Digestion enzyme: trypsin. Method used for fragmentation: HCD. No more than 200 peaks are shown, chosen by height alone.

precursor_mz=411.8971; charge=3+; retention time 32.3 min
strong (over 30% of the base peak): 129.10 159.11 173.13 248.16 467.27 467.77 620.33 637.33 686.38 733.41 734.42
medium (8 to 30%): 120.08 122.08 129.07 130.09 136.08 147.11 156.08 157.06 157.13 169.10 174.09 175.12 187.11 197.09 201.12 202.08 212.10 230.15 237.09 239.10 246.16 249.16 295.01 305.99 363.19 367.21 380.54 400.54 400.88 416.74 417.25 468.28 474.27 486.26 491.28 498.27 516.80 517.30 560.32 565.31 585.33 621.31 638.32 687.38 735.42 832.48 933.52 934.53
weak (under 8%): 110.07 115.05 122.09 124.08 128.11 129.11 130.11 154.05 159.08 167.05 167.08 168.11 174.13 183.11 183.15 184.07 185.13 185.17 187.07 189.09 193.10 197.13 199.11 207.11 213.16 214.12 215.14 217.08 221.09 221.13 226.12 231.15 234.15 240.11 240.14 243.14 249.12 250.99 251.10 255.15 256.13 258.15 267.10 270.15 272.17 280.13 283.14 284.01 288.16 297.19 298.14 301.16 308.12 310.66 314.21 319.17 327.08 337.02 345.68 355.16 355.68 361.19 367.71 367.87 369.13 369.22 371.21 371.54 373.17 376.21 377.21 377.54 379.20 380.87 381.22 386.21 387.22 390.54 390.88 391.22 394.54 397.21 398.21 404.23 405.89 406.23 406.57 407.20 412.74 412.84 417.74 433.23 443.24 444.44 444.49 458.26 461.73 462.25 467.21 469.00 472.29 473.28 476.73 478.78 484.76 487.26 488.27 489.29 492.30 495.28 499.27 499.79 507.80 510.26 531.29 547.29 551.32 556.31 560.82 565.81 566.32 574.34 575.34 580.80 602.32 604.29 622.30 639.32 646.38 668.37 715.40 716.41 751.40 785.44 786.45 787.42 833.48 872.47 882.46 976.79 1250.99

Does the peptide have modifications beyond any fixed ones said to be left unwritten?
No, nothing to report.

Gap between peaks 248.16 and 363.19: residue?
That is a gap of 115.03, so it matches aspartate (D) (residue mass 115.03).

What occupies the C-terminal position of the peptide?
Lysine, written K.

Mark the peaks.
129.10  y1-H2O
130.09  y1-NH3
130.11  y1-H2O iso1
147.11  y1
174.09  a2
184.07  b2-H2O
202.08  b2
230.15  y2-H2O
231.15  y2-H2O iso1
248.16  y2
249.16  y2 iso1
270.15  int(SVT-H2O)
283.14  b3-H2O
288.16  int(SVT)
301.16  b3
310.66  y5++
314.21  int(TVL)
355.16  int(EKD-H2O)
363.19  y3
367.21  y6++
367.71  y6++ iso1
373.17  int(EKD)
405.89  precursor-H2O+++
416.74  y7++
417.25  y7++ iso1
458.26  y8-H2O++
467.27  y8++
467.77  y8++ iso1
473.28  y4-H2O
484.76  b9-H2O++
486.26  int(LEKD)
487.26  int(LEKD) iso1
491.28  y4
507.80  y9-H2O++
516.80  y9++
517.30  y9++ iso1
560.32  y10++
560.82  y10++ iso1
602.32  y5-H2O
620.33  y5
715.40  y6-H2O
716.41  y6-H2O iso1
733.41  y6
734.42  y6 iso1
735.42  y6 iso2
832.48  y7
833.48  y7 iso1

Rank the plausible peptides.
* NSVTVLEKDTK (prob. 99%)

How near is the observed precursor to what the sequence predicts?
Since the calculated m/z is 411.8944, the error works out to +6.7 ppm.

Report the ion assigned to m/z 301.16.
m/z: 301.16 | Ion: b3 | Description: the first 3 residues (NSV), charge 1+

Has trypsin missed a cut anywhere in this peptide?
Missed cleavages: 1; C-terminal to K8.

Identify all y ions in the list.
y1, y2, y3, y4, y5, y6, y7, y8, y9 and y10.